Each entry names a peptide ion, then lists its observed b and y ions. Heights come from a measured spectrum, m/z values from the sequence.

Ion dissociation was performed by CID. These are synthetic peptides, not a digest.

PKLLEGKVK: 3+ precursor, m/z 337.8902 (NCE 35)
147.113|5 = y1
216.152|100 = y4(2+)
226.155|24 = b2
246.181|18 = y2
291.186|11 = b5(2+)
319.697|5 = b6(2+)
374.276|5 = y3
383.745|13 = b7(2+)
393.758|50 = y7(2+)
431.298|53 = y4
433.279|16 = b8(2+)
452.323|11 = b4
457.805|55 = y8(2+)
560.340|29 = y5
581.366|24 = b5
673.424|5 = y6

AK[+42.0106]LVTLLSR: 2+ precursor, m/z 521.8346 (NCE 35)
175.119|3 = y1
242.150|54 = b2
262.151|17 = y2
355.234|53 = b3
375.235|17 = y3
454.302|21 = b4
486.316|7 = y8(2+)
488.319|13 = y4
555.350|5 = b5
589.367|51 = y5
668.434|8 = b6
688.435|81 = y6
781.518|11 = b7
801.519|100 = y7
868.550|4 = b8

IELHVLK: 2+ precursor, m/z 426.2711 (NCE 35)
147.113|5 = y1
243.134|38 = b2
248.666|1 = y4(2+)
260.197|5 = y2
296.676|1 = b5(2+)
305.208|6 = y5(2+)
353.218|3 = b6(2+)
356.218|5 = b3
359.265|7 = y3
369.729|9 = y6(2+)
493.277|6 = b4
496.324|19 = y4
592.345|10 = b5
609.408|100 = y5
705.429|14 = b6
738.451|24 = y6